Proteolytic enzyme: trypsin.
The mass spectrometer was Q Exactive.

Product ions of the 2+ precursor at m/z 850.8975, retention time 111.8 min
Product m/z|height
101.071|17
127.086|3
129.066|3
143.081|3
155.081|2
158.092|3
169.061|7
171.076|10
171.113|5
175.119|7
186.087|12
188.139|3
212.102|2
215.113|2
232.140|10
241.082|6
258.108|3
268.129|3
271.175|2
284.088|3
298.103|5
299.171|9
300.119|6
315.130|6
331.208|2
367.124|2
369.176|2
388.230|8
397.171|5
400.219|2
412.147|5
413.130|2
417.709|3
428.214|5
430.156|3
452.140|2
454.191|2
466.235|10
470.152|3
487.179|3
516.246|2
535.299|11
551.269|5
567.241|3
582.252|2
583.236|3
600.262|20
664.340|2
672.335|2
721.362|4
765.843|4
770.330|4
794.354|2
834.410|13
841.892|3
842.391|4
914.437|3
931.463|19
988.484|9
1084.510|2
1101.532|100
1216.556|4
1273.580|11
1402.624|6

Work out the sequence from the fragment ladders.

Taking the precursor at m/z 850.8975 with its charge of 2+, we get a neutral mass of 1699.780 Da.

In the y series, reading runs from the C-terminus and begins at water plus a proton (19.018):
y1 175.119: +156.101 = R
y2 232.140: +57.021 = G
y3 331.208: +99.068 = V
y4 388.230: +57.022 = G
y5 535.299: +147.069 = F
y6 664.340: +129.041 = E
y7 721.362: +57.022 = G
y8 834.410: +113.048 = P(+15.99)
y9 931.463: +97.053 = P
y10 988.484: +57.021 = G
y11 1101.532: +113.048 = P(+15.99)
y12 1216.556: +115.024 = D
y13 1273.580: +57.024 = G
y14 1402.624: +129.044 = E
From: last y ion; to: whole peptide (MH+); difference: 298.16 = a gap that this step does not resolve

Take a proton (1.007) as the start and read the b series from the N-terminus:
b2 171.113: +170.106 = possibly A + V, or G + L/I
b3 299.171: +128.058 = Q
b4 428.214: +129.043 = E
b6 600.262: +172.048 = possibly D + G
b ion 770.330: +170.068 = a gap that this step does not resolve

That gives [gap 170.106]QEGDP[Oxidation]GPP[Oxidation]GEFGVGR; these steps do not settle the rest.

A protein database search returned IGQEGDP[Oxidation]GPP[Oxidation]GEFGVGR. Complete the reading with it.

170.106: IG, 170.106 by calculation
The peptide's calculated mass is 1699.780 Da.

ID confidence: 90%
Interpreted peaks: 101.07 (imm Q), 127.09 (int. GP-CO), 143.08 (int. P[Oxidation]G-CO), 155.08 (int. GP), 158.09 (y1-NH3), 171.08 (int. P[Oxidation]G), 171.11 (b2), 175.12 (y1), 186.09 (int. GQ), 215.11 (y2-NH3), 232.14 (y2), 258.11 (int. QE), 268.13 (int. P[Oxidation]GP), 271.18 (a3), 299.17 (b3), 300.12 (int. P[Oxidation]GE), 315.13 (int. GQE), 331.21 (y3), 388.23 (y4), 397.17 (int. PP[Oxidation]GE), 400.22 (a4), 417.71 (y8^2+), 428.21 (b4), 430.16 (int. QEGD), 466.24 (y9^2+), 535.30 (y5), 551.27 (y11^2+), 567.24 (int. P[Oxidation]GPP[Oxidation]GE), 582.25 (b6-H2O), 583.24 (b6-NH3), 600.26 (b6), 664.34 (y6), 721.36 (y7), 765.84 (y15^2+), 770.33 (b8), 794.35 (y16^2+), 834.41 (y8), 841.89 (parent-H2O^2+), 842.39 (parent-NH3^2+), 914.44 (y9-NH3), 931.46 (y9), 988.48 (y10), 1084.51 (y11-NH3), 1101.53 (y11), 1216.56 (y12), 1273.58 (y13), 1402.62 (y14)